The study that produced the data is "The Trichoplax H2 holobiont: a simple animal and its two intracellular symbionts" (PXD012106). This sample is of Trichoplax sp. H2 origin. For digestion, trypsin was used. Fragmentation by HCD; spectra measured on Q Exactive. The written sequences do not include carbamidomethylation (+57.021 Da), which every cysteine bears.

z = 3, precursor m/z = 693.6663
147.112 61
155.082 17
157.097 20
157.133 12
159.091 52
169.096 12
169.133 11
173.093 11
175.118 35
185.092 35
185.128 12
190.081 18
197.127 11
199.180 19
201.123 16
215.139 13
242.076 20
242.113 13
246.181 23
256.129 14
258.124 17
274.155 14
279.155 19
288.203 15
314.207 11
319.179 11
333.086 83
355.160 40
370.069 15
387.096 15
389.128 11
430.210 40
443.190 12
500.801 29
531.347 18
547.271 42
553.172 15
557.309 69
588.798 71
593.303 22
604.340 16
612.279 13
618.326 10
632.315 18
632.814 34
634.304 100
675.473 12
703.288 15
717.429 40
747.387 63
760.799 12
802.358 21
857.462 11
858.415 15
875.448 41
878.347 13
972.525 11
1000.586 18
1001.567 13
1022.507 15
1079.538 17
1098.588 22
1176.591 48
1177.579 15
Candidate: DGCIWALSPGFQLSGDEVK
Probability: 0.99
Monoisotopic mass: 2077.9779 Da | Error: -0.4 ppm | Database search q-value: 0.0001 | Protein match: Profilin (TRIADDRAFT_51402, B3RIX2) | Protein positions: 25-43 | Observed mass: 2077.977 Da
Assignments:
147.112 61 y1
155.082 17 internal PG
157.097 20 internal SP-CO
157.133 12 internal AL-CO
159.091 52 Imm-W
169.096 12 ?
169.133 11 ?
173.093 11 ?
175.118 35 ?
185.092 35 internal SP
185.128 12 internal AL
190.081 18 ?
197.127 11 ?
199.180 19 ?
201.123 16 internal LS
215.139 13 ?
242.076 20 ?
242.113 13 internal SPG
246.181 23 y2
256.129 14 ?
258.124 17 internal WA
274.155 14 ?
279.155 19 ?
288.203 15 ?
314.207 11 ?
319.179 11 ?
333.086 83 b3
355.160 40 ?
370.069 15 ?
387.096 15 ?
389.128 11 internal SGDE
430.210 40 internal PGFQ
443.190 12 ?
500.801 29 ?
531.347 18 ?
547.271 42 y5
553.172 15 ?
557.309 69 ?
588.798 71 y11²⁺
593.303 22 ?
604.340 16 ?
612.279 13 ?
618.326 10 ?
632.315 18 y12²⁺
632.814 34 ?
634.304 100 y6
675.473 12 ?
703.288 15 b6
717.429 40 ?
747.387 63 y7
760.799 12 ?
802.358 21 ?
857.462 11 ?
858.415 15 y8-NH3
875.448 41 y8
878.347 13 ?
972.525 11 ?
1000.586 18 ?
1001.567 13 ?
1022.507 15 y9
1079.538 17 y10
1098.588 22 ?
1176.591 48 y11
1177.579 15 ?